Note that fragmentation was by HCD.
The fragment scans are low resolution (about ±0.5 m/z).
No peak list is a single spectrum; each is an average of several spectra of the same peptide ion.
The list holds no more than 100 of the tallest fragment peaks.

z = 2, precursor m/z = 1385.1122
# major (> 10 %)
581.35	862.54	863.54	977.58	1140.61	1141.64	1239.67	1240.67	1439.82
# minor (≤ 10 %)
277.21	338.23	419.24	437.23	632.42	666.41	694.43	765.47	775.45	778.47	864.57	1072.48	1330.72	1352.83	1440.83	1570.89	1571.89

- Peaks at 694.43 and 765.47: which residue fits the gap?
  The gap is 71.04, which matches alanine (A), residue mass 71.04.

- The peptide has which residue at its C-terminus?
  That is arginine (R).

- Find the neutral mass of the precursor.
  The expression (m/z − 1.00728) × 2 evaluates to 2768.210 Da.

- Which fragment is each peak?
  338.23	y_2
581.35	y_4
694.43	y_5
765.47	y_6
862.54	y_7
977.58	y_8
1140.61	y_9
1239.67	y_10
1352.83	y_11
1439.82	y_12
1570.89	y_13
666.41	b_5
1330.72	b_10
863.54	y_7 isotope
1141.64	y_9 isotope
1240.67	y_10 isotope
1440.83	y_12 isotope
1571.89	y_13 isotope

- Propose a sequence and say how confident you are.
  DYVQC(+57.02)FEEQMSLVYDPAINEYR (0.99)

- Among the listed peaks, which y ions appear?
  y2, y4, y5, y6, y7, y8, y9, y10, y11, y12 and y13.

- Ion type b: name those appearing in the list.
  b5 and b10.